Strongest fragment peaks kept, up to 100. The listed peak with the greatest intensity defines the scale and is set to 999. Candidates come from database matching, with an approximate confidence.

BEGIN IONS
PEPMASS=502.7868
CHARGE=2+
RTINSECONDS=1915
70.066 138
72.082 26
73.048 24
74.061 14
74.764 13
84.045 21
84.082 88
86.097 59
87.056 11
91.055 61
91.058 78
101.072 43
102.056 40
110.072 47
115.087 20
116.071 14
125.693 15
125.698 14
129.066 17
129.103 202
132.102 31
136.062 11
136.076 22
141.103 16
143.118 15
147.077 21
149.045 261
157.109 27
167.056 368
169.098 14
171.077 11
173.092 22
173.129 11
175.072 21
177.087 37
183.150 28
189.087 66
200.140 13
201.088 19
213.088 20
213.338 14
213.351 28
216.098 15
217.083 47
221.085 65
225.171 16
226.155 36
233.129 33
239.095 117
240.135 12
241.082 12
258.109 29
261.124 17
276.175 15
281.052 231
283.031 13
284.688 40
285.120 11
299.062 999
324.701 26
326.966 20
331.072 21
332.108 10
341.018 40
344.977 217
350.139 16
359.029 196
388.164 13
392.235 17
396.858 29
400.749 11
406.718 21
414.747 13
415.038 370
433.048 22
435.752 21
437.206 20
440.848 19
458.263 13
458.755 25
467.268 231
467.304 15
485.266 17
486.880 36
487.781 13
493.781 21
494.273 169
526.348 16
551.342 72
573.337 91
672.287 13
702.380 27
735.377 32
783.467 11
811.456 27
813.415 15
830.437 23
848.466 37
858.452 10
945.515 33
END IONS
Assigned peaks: y2 177.087, y4 437.206, y7 735.377, y8 848.466, b5^2+ 284.688, b7^2+ 414.747, b8^2+ 458.263, b5-NH3 551.342, b5-NH3^2+ 276.175, b6-NH3^2+ 324.701, b7-NH3 811.456, parent-H2O^2+ 493.781, parent-NH3^2+ 494.273, Imm-P 70.066, Imm-L/I 86.097, Imm-Y 136.076
Best candidate: RLAARPYSA (very likely, 90%)
Elemental formula: C44H73N15O12
Monoisotopic mass: 1003.5563 Da
Mass error: +2.7 ppm
Matched intensity: 13%
Bonds covered: 5 of 8
From protein: DNA repair protein complementing XP-A cells (XPA, P23025)
Protein positions: 42-50
Organism: Homo sapiens
Neutral mass: 1003.559 Da
Order not shown by the fragments: A3-R5, P6-Y7

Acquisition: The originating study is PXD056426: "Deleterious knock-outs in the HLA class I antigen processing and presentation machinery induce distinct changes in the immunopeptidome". The biological material was derived from Homo sapiens. The workflow contained no protease digestion step. Acquisition details: instrument Q Exactive HF, fragmentation HCD.